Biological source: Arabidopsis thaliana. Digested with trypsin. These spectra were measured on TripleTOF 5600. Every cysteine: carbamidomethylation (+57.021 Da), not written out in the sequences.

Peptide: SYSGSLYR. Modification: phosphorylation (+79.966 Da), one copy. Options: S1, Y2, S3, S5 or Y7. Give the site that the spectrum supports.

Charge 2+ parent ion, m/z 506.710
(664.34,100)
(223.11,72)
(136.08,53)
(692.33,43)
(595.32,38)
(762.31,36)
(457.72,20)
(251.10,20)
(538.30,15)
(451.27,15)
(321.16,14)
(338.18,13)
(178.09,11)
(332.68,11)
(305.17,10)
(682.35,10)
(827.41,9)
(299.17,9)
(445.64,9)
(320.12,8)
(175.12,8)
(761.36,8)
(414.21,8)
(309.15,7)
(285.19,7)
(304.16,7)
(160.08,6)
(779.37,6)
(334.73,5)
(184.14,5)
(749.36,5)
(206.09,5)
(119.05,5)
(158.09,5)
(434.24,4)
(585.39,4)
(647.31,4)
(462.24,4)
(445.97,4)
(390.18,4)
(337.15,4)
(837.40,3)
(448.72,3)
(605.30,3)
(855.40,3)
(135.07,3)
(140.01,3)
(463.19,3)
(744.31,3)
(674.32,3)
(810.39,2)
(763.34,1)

Localized to S3: SYS(+79.97)GSLYR. The signal assigned to b2 at 251.10 and y6 at 762.31 is compatible with S3 and not with Y2. The observation of b2 at 251.10, y7++ at 463.19 and y6 at 762.31 is consistent with S3 and inconsistent with S1. When tested against y4 at 538.30 and y5 at 595.32, the placement at S3 holds and the placement at S5 does not.

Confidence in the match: 0.99
Labelled peaks:
- 136.08: Imm-Y
- 158.09: y1-NH3
- 175.12: y1
- 223.11: a2
- 251.10: b2
- 320.12: b3-H3PO4
- 321.16: y2-NH3
- 332.68: y6-H3PO4++
- 338.18: y2
- 414.21: y7-H3PO4++
- 434.24: y3-NH3
- 451.27: y3
- 457.72: p-H3PO4++
- 463.19: y7++
- 538.30: y4
- 595.32: y5
- 664.34: y6-H3PO4
- 744.31: y6-H2O
- 762.31: y6
- 827.41: y7-H3PO4